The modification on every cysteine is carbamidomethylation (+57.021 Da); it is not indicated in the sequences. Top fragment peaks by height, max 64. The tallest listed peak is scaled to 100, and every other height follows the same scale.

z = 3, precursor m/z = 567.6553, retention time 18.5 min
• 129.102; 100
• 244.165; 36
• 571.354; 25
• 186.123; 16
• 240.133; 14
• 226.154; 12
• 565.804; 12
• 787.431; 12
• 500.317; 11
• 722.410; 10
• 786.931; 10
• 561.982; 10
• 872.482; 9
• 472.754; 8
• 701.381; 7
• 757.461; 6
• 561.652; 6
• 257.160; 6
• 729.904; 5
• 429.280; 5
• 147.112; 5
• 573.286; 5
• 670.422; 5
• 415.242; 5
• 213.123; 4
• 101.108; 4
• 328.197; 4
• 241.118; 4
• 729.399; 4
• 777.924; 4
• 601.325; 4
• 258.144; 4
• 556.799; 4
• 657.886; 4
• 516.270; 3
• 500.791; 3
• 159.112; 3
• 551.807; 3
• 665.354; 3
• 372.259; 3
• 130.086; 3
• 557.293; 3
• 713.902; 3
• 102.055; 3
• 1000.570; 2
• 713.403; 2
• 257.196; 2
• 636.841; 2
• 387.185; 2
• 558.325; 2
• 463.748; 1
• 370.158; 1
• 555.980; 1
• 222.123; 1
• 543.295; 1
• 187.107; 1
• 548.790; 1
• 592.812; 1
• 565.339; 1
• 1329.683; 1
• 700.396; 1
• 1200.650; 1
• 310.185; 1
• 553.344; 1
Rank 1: KEESVKKDSVAAGKPK
Match probability: 99%
Mods: none
Elemental formula: C73H129N21O25
Bonds covered: 14 of 15
Source protein: Microtubule-associated protein 1B (MAP1B, P46821)
Position in protein: 762-777
Fragment annotation: y_1 (147.112); y_2 (244.165); y_3 (372.259); y_4 (429.280); y_5 (500.317); y_6 (571.354); y_7 (670.422); y_8 (757.461); y_9 (872.482); y_10 (1000.570); y_10^2 (500.791); y_13^2 (657.886); y_14^2 (722.410); y_15^2 (786.931); b_2 (258.144); b_3 (387.185); b_5 (573.286); b_6 (701.381); b_7^2 (415.242); b_8^2 (472.754); b_9^2 (516.270); b_10^2 (565.804); b_11^2 (601.325); b_12^2 (636.841); b_13^2 (665.354); b_14^2 (729.399); b_15^2 (777.924); y_1-H2O (129.102); y_1-NH3 (130.086); y_2-H2O (226.154); y_14-H2O^2 (713.403); y_14-NH3^2 (713.902); b_2-H2O (240.133); b_2-NH3 (241.118); b_3-NH3 (370.158); b_8-H2O^2 (463.748); b_10-H2O^2 (556.799); b_10-NH3^2 (557.293); b_11-NH3^2 (592.812); a_1 (101.108); precursor-H2O^3 (561.652); precursor-NH3^3 (561.982); internal-SV-CO (159.112); internal-GK (186.123); internal-SV (187.107); internal-AGK (257.160); internal-KK (257.196); internal-AAGK (328.197); imm E (102.055); b_14^2 iso1 (729.904); y_15^2 iso1 (787.431)

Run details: Sample: Homo sapiens. Recorded for this sample: method: strong cation exchange fractionation; extract: strong cation exchange peptide fraction; fraction: SCX fraction 5. The digestion used trypsin. For these spectra the fragmentation method was HCD.